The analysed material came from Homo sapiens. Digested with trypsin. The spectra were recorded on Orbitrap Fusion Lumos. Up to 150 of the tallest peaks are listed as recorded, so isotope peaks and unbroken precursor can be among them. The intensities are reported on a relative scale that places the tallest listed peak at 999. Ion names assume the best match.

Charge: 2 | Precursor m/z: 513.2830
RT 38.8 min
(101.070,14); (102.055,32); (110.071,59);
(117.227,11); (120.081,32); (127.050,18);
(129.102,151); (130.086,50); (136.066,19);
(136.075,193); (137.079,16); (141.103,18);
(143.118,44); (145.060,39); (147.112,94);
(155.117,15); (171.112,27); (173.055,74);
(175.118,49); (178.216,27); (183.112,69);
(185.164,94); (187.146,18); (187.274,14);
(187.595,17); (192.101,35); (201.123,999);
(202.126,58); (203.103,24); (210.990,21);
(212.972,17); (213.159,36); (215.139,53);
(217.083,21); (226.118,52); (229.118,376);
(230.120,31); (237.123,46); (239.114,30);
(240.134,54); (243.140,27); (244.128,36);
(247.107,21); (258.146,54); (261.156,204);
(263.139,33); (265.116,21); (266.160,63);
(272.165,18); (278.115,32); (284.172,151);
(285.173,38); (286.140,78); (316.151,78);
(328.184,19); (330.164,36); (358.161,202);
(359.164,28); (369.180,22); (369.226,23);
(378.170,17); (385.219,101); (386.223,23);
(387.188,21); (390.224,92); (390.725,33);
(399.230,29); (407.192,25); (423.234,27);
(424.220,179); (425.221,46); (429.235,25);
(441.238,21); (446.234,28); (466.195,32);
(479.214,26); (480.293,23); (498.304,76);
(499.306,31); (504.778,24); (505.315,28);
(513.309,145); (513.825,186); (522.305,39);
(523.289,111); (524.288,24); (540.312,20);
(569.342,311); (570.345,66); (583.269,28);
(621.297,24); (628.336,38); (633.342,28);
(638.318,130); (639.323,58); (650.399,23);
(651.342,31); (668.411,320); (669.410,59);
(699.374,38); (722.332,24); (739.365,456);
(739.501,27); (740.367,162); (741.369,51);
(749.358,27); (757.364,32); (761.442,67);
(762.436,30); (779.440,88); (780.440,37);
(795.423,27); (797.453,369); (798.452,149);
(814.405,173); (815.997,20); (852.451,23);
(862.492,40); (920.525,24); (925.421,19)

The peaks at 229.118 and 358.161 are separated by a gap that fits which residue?
Subtraction gives 129.043, which matches the residue mass of glutamate (E) (129.043).

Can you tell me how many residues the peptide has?
Residue count: 9.

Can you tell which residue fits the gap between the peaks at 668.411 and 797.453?
A difference of 129.042 is observed; it matches glutamate (E), residue mass 129.043.

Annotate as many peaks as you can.
* 102.055 = imm E
* 110.071 = imm H
* 129.102 = y1-H2O
* 130.086 = y1-NH3
* 143.118 = internal VA-CO
* 147.112 = y1
* 171.112 = internal VA
* 187.146 = internal LT-CO
* 201.123 = a2
* 202.126 = a2 13C
* 215.139 = internal LT
* 229.118 = b2
* 230.120 = b2 13C
* 239.114 = internal TH
* 266.160 = y2-H2O
* 284.172 = y2
* 285.173 = y2 13C
* 330.164 = a3
* 358.161 = b3
* 359.164 = b3 13C
* 385.219 = y3
* 386.223 = y3 13C
* 390.224 = y7-H2O++
* 390.725 = y7-H2O++ 13C
* 399.230 = y7++
* 423.234 = internal ALTH
* 480.293 = y4-H2O
* 498.304 = y4
* 499.306 = y4 13C
* 569.342 = y5
* 570.345 = y5 13C
* 650.399 = y6-H2O
* 668.411 = y6
* 669.410 = y6 13C
* 779.440 = y7-H2O
* 780.440 = y7-H2O 13C
* 797.453 = y7
* 798.452 = y7 13C

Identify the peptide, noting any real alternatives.
#1 DLEVALTHK 99%